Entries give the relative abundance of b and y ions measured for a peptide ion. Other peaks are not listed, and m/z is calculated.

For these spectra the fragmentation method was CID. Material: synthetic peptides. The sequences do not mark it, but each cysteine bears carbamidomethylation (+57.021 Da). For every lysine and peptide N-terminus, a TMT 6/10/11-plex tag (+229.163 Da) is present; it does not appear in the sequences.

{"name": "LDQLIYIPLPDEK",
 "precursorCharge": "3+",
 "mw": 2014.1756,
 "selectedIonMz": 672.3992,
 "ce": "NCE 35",
 "mz_values": [343.25, 359.20, 376.28, 458.28, 464.27, 505.32, 520.81, 586.34, 602.34, 620.35, 658.89, 699.42, 715.43, 717.40, 812.51, 830.48, 927.53, 975.57, 1040.62, 1088.66, 1203.68, 1298.79],
 "intensity_values": [1, 29, 10, 2, 94, 5, 10, 7, 5, 4, 2, 3, 1, 39, 15, 3, 100, 34, 2, 55, 1, 9],
 "ann": ["b1", "y4++", "y1", "b2", "y6++", "y2", "y7++", "b3", "y8++", "y3", "y9++", "b4", "y10++", "y4", "b5", "y5", "y6", "b6", "y7", "b7", "y8", "b9"]}

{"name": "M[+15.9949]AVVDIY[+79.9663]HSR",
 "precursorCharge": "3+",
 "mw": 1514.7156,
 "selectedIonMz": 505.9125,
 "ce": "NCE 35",
 "mz_values": [175.12, 262.15, 321.62, 377.21, 378.17, 399.21, 435.68, 448.24, 485.21, 547.31, 570.27, 627.79, 642.24, 646.38, 671.31, 755.32, 761.41, 870.35, 874.49, 969.42],
 "intensity_values": [4, 3, 4, 4, 22, 7, 23, 6, 100, 13, 1, 3, 13, 9, 7, 5, 12, 8, 1, 2],
 "ann": ["y1", "y2", "y4++", "b1", "y5++", "y3", "y6++", "b2", "y7++", "b3", "y9++", "b8++", "y4", "b4", "b9++", "y5", "b5", "y6", "b6", "y7"]}

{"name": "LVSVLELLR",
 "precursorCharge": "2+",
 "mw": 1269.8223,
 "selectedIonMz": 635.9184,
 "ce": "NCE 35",
 "mz_values": [288.20, 343.25, 401.29, 415.26, 442.32, 529.35, 530.33, 628.42, 643.41, 741.51, 742.48, 829.51, 870.55, 928.58, 983.63, 1096.72],
 "intensity_values": [2, 43, 51, 1, 30, 16, 8, 21, 9, 33, 19, 50, 100, 68, 44, 18],
 "ann": ["y2", "b1", "y3", "y7++", "b2", "b3", "y4", "b4", "y5", "b5", "y6", "y7", "b6", "y8", "b7", "b8"]}